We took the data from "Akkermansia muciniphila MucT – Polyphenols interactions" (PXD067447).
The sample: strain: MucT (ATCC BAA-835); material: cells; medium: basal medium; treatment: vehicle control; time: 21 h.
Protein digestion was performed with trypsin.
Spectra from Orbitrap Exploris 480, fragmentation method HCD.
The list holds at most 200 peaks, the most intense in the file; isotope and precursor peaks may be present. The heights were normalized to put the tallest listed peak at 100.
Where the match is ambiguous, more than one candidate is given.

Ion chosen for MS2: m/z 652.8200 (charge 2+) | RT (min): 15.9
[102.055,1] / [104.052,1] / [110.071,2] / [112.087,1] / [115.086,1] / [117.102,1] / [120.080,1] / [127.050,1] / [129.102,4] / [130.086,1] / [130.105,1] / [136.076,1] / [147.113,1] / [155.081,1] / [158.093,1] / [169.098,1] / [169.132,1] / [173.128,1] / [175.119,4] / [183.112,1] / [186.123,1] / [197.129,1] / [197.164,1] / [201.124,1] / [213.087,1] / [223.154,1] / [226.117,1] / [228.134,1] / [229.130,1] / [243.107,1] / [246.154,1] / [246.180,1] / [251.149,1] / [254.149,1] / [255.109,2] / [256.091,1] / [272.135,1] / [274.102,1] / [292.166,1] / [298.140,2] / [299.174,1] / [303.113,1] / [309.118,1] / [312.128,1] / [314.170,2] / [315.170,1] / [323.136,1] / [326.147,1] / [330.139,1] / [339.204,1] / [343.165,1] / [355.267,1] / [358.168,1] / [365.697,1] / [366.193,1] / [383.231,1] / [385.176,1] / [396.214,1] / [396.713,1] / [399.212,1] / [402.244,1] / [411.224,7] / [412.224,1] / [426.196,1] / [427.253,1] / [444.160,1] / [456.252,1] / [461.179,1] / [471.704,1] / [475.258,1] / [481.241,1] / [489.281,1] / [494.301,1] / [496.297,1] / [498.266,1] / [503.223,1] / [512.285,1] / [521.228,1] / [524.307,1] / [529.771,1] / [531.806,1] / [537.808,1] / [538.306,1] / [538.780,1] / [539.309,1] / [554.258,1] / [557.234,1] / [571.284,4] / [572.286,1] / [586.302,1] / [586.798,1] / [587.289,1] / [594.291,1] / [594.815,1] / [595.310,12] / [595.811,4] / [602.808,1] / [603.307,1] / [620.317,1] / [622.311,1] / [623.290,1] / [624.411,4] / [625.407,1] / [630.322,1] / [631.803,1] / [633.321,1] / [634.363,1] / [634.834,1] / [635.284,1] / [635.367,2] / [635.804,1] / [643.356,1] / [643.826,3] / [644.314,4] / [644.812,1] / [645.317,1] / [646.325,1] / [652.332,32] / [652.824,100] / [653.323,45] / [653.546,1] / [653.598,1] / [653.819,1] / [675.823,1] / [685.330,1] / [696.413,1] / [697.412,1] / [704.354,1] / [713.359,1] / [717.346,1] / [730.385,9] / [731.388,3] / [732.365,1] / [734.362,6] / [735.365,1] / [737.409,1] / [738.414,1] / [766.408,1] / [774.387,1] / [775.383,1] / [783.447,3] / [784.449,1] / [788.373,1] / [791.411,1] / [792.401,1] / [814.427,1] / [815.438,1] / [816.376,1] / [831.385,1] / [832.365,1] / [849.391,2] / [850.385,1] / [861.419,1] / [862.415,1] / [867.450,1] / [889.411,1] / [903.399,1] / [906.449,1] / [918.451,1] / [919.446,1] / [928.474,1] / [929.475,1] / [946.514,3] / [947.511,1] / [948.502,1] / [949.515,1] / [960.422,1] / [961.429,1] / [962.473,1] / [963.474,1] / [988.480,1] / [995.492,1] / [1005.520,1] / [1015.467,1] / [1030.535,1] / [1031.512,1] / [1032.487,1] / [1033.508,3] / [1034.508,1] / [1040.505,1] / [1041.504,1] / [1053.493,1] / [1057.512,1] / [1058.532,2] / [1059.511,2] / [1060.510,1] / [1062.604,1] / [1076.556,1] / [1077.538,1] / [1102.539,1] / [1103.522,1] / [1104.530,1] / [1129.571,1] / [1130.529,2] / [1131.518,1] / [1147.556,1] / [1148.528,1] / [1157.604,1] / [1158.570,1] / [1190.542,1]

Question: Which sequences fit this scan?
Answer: DRALDNMSGVAR - 0.90

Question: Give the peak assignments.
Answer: y(1) = 175.119, y(2) = 246.154, y(4) = 402.244, y(5) = 489.281, y(6) = 620.317, y(7) = 734.362, y(8) = 849.391, y(9) = 962.473, y(10) = 1033.508, y(11)^2+ = 595.310, b(2) = 272.135, b(4) = 456.252, b(5) = 571.284, b(6) = 685.330, b(6)^2+ = 343.165, b(7) = 816.376, b(8) = 903.399, b(9) = 960.422, b(11) = 1130.529, y(1)-NH3 = 158.093, y(2)-NH3 = 229.130, y(8)-H2O = 831.385, y(8)-NH3 = 832.365, y(11)-H2O^2+ = 586.302, y(11)-NH3^2+ = 586.798, b(2)-NH3 = 255.109, b(3)-NH3 = 326.147, b(5)-NH3 = 554.258, b(9)-H2O^2+ = 471.704, a(7) = 788.373, a(11) = 1102.539, precursor-NH3^2+ = 644.314, precursor^2+ = 652.824, immonium M = 104.052, immonium R-NH3 = 112.087, b(5) iso1 = 572.286, y(11)^2+ iso1 = 595.811, precursor-NH3^2+ iso1 = 644.812, precursor-NH3^2+ iso2 = 645.317, precursor^2+ iso1 = 653.323, y(7) iso1 = 735.365, b(9) iso1 = 961.429, y(9) iso1 = 963.474, y(10) iso1 = 1034.508
Likely also present: VQAVDMTEVRR (2+, m/z 652.35): b(2) = 228.134, b(3) = 299.174, y(7) = 906.449, y(8) = 1005.520, y(9) = 1076.556, b(10) = 1129.571